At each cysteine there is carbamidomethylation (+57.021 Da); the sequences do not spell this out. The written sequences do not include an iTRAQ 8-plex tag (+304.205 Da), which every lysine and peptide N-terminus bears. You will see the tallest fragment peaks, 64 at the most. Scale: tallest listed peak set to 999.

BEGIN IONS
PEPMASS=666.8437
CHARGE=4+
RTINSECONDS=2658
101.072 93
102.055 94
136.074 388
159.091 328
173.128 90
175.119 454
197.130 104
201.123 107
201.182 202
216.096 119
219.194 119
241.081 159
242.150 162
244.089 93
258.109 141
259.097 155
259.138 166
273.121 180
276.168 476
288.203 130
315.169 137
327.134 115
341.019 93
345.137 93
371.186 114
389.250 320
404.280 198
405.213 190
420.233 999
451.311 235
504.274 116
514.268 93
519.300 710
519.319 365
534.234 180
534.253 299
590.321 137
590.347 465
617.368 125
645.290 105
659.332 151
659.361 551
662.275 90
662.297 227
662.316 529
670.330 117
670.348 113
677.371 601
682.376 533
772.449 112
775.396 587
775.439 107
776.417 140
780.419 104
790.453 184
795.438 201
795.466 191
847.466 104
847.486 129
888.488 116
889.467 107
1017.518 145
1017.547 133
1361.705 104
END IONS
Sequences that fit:
  DVASLGSQLQDTQELLQEETR [confident]
Mods: only the fixed ones; Calculated monoisotopic mass: 2663.3557 Da; Share of listed intensity explained: 54%; Taxon: Felis catus; Residues whose order the peaks leave open: S7-Q13
Assigned peaks: 101.072 = imm(Q); 102.055 = imm(E); 173.128 = internal SL-CO; 175.119 = y1; 201.123 = internal SL; 242.150 = internal QL; 258.109 = internal QE; 259.138 = y2-NH3; 273.121 = internal GSQ; 276.168 = y2; 405.213 = y3; 420.233 = b1; 519.300 = b2; 534.253 = y4; 590.347 = b3; 645.290 = y5-NH3; 659.361 = b4-H2O; 662.316 = y5; 677.371 = b4; 772.449 = b5-H2O; 775.396 = y6; 790.453 = b5; 847.486 = b6; 888.488 = y7; 1017.518 = y8

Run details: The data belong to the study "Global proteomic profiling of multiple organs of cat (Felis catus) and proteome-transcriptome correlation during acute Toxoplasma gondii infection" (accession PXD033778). Source organism: Felis catus. Experimental condition: time: 7 days post-infection. Digested with trypsin. The experiment used TripleTOF 5600 as its mass spectrometer.